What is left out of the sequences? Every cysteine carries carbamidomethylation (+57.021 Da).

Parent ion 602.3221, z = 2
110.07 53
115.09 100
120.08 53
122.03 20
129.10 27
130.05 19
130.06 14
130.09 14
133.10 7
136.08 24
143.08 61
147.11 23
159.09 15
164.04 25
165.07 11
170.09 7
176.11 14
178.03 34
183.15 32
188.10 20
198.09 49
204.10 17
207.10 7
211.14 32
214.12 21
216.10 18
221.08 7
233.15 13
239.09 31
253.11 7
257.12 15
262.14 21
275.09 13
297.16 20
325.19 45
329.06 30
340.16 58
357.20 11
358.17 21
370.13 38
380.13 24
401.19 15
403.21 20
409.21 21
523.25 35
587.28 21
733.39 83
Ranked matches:
* [Carbamyl]-VNTLPLNFDK	90%
Share of listed intensity explained: 47% | Bonds covered: 8 of 9
Ion assignments:
115.09: a1
120.08: imm(F)
129.10: y1-H2O
130.09: y1-NH3
143.08: b1
147.11: y1
257.12: b2
262.14: y2
325.19: int. PLN
340.16: b3-H2O
358.17: b3
409.21: y3
523.25: y4
587.28: int. PLNFD
733.39: y6

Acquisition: Taxon: Rattus norvegicus. Recorded for this sample: method: nanoLC-MS/MS, data-dependent acquisition, label-free. The peptides result from digestion with trypsin.